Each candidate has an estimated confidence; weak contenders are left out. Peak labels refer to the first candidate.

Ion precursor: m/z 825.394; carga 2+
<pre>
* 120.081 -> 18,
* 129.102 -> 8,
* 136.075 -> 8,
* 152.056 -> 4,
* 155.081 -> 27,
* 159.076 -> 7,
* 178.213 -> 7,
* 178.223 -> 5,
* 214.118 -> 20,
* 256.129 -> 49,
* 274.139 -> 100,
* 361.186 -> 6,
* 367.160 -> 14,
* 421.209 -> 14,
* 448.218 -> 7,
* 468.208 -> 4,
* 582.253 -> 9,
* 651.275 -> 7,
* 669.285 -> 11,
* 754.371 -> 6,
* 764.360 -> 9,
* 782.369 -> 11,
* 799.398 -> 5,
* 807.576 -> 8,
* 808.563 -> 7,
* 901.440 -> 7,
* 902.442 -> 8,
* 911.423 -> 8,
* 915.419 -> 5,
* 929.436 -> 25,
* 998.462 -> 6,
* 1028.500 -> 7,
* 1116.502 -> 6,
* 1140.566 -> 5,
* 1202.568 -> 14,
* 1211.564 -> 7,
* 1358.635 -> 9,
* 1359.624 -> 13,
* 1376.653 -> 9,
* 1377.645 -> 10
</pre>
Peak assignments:
- 120.081: imm F
- 155.081: PG internal
- 159.076: y2-H2O+
- 214.118: b2+
- 256.129: y3-H2O+
- 274.139: y3+
- 361.186: b3+
- 367.160: PPGD internal
- 421.209: y4+
- 448.218: b4+
- 468.208: PPGDT internal
- 582.253: PPGDTN internal
- 915.419: b9+
- 1116.502: b11+
- 1202.568: y12+
- 1211.564: b12-H2O+
- 1358.635: b13-H2O+
- 1359.624: b13-NH3+
- 1376.653: b13+
- 1377.645: b13+ isotope
Top hit: VNFSPPGDTNSLFPGT
Reliability: 0.90
PTMs: none
Formula: C74H108N18O25
Monoisotopic mass: 1648.7733 Da
Intensity explained: 68%
Bond coverage: 7 of 15
Species: Homo sapiens

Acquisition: The sample derives from Homo sapiens. Which protease was used? None; the peptides were measured undigested. The mass spectrometer used was Orbitrap Fusion Lumos, with HCD as the fragmentation method.